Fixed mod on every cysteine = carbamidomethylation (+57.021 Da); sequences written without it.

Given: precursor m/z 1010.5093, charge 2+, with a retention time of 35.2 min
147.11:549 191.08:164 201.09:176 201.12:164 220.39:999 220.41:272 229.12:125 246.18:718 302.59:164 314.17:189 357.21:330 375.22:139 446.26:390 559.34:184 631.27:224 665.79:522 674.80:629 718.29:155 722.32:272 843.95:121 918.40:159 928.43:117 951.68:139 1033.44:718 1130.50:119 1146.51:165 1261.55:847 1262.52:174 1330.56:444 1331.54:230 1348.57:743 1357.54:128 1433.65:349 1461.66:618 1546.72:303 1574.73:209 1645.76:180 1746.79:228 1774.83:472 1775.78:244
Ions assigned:
  147.11 y1
  191.08 a2
  201.09 internal-AE
  201.12 internal-SI
  229.12 internal-LD
  246.18 y2
  314.17 internal-IAE
  357.21 y3-H2O
  375.22 y3
  446.26 y4
  559.34 y5
  631.27 b11 2+
  665.79 b12-H2O 2+
  674.80 b12 2+
  722.32 b13-H2O 2+
  843.95 y15 2+
  918.40 b8
  1033.44 b9
  1146.51 b10
  1261.55 b11
  1330.56 b12-H2O
  1331.54 b12-NH3
  1348.57 b12
  1461.66 b13
  1574.73 b14
  1645.76 b15
  1774.83 b16
Likeliest peptide: SMDNSRNLDLDSIIAEVK
Probability correct: 99%
Mods: none | Chemical formula: C83H142N24O32S | Monoisotopic mass: 2018.9943 Da | Share of listed intensity explained: 74% | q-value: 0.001 | Precursor neutral mass: 2019.004 Da | Cleavage: one end was not made by the enzyme | Order not shown by the fragments: S1-D3, N4-L8

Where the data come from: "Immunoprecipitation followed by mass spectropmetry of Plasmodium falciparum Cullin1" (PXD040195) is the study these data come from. Organism: Plasmodium falciparum 3D7. Sample details: material: parasite lysate (asexual erythrocytic stages); genotype: GFP-expressing control; treatment: GFP-Trap immunoprecipitation; time: asynchronous culture; medium: RPMI 1640-albumax with human erythrocytes; extract: GFP-Trap eluate, in-gel tryptic digest. Proteins were cut into peptides with trypsin. Fragmentation was carried out by HCD, with Q Exactive HF as the instrument.